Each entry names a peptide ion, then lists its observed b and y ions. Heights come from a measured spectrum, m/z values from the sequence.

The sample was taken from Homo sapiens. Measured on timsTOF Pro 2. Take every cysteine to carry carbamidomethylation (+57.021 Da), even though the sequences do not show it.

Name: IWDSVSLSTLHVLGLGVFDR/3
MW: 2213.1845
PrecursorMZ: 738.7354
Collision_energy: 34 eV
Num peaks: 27
300.171 42 b2
415.198 98 b3
437.214 21 y3
502.230 5 b4
556.814 49 y10++
593.304 19 y5
601.298 19 b5
620.322 37 b11++
663.880 45 y12++
669.856 52 b12++
688.330 37 b6
706.388 33 y6
707.396 75 y13++
726.398 53 b13++
763.410 64 y7
763.938 42 y14++
801.414 26 b7
807.454 100 y15++
856.988 41 y16++
876.494 63 y8
900.504 64 y17++
958.018 53 y18++
975.562 11 y9
1051.057 45 y19++
1112.621 17 y10
1225.705 29 y11
1413.785 20 y13

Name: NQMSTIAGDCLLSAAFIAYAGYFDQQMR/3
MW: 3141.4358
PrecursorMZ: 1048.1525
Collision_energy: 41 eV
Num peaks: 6
153.583 9 y2++
675.301 68 y11++
675.313 83 b6
824.372 100 y6
1044.457 25 y8
1278.557 74 y10

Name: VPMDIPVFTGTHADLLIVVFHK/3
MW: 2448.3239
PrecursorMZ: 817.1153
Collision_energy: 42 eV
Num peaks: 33
284.172 23 y2
431.240 42 y3
443.196 23 b4
530.309 17 y4
542.332 8 y9++
556.280 49 b5
629.377 11 y5
646.380 20 y11++
653.333 31 b6
725.414 13 y13++
741.358 29 b14++
742.461 10 y6
775.938 18 y14++
797.900 22 b15++
849.472 35 y15++
854.442 25 b16++
855.545 16 y7
899.007 33 y16++
910.984 29 b17++
947.533 100 y17++
960.519 5 b18++
968.629 18 y8
1000.517 16 b9
1004.075 16 y18++
1057.539 14 b10
1061.588 19 y19++
1083.656 24 y9
1127.109 43 y20++
1154.693 35 y10
1158.586 8 b11
1175.635 18 y21++
1291.752 2 y11
1550.869 5 y14

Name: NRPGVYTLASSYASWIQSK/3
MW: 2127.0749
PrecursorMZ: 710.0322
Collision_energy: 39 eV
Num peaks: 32
234.145 24 y2
271.151 23 b2
344.182 13 b6++
362.203 26 y3
394.706 12 b7++
425.226 18 b4
451.248 26 b8++
475.287 34 y4
486.767 24 b9++
491.753 64 y8++
524.294 26 b5
530.283 23 b10++
573.799 22 b11++
614.304 22 y11++
655.330 37 b12++
661.367 38 y5
687.357 28 b6
690.849 18 b13++
734.365 25 b14++
748.399 100 y6
788.405 29 b7
819.436 29 y7
827.405 26 b15++
901.489 62 b8
972.526 23 b9
982.499 31 y8
1059.558 32 b10
1069.531 29 y9
1146.590 24 b11
1156.563 30 y10
1227.600 25 y11
1467.723 3 b14

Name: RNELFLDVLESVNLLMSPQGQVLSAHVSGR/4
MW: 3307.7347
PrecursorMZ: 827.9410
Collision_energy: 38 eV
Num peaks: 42
357.188 36 y7++
387.219 37 b6++
413.730 25 y8++
494.267 41 b8++
513.278 19 b4
550.809 25 b9++
555.300 46 y5
555.804 23 y11++
615.330 38 b10++
626.337 30 y6
658.846 32 b11++
660.346 19 b5
668.360 70 y13++
708.380 29 b12++
711.876 39 y14++
713.369 39 y7
765.402 60 b13++
773.430 25 b6
777.396 84 y15++
821.944 75 b14++
826.453 4 y8
833.938 100 y16++
878.486 32 b15++
888.457 25 b7
890.480 30 y17++
925.521 32 y9
947.502 33 y18++
987.522 32 b17++
987.526 13 b8
997.036 30 y19++
1040.552 38 y20++
1053.580 31 y10
1100.610 40 b9
1105.073 34 y21++
1110.601 29 y11
1128.588 3 b20++
1161.615 34 y22++
1229.652 17 b10
1298.694 21 b23++
1316.684 13 b11
1335.713 19 y13
1415.753 31 b12

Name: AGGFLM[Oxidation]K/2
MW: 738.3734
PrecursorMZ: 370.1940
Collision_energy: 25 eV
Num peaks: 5
294.148 82 y2
407.232 100 y3
554.301 50 y4
611.322 76 y5
668.344 87 y6

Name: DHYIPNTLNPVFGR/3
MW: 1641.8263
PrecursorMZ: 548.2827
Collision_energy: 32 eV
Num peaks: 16
253.093 4 b2
379.209 70 y3
416.156 90 b3
478.277 21 y4
529.241 32 b4
575.330 61 y5
626.293 40 b5
689.373 100 y6
740.336 32 b6
764.407 31 y13++
802.457 26 y7
841.384 24 b7
903.505 28 y8
954.468 29 b8
1017.548 22 y9
1114.600 14 y10

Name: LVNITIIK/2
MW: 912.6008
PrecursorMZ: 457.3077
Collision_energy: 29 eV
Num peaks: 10
260.197 37 y2
327.203 34 b3
373.281 20 y3
440.287 12 b4
474.329 14 y4
541.334 26 b5
587.413 52 y5
654.419 16 b6
701.456 100 y6
800.524 43 y7

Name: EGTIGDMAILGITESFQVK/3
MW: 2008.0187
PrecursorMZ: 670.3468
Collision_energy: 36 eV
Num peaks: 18
288.119 40 b3
374.240 42 y3
401.203 53 b4
419.719 52 y7++
458.225 57 b5
521.308 41 y4
573.251 52 b6
608.340 80 y5
704.292 24 b7
737.383 77 y6
775.329 46 b8
838.430 100 y7
888.413 47 b9
951.515 51 y8
1008.536 100 y9
1058.519 32 b11
1121.620 29 y10
1234.704 42 y11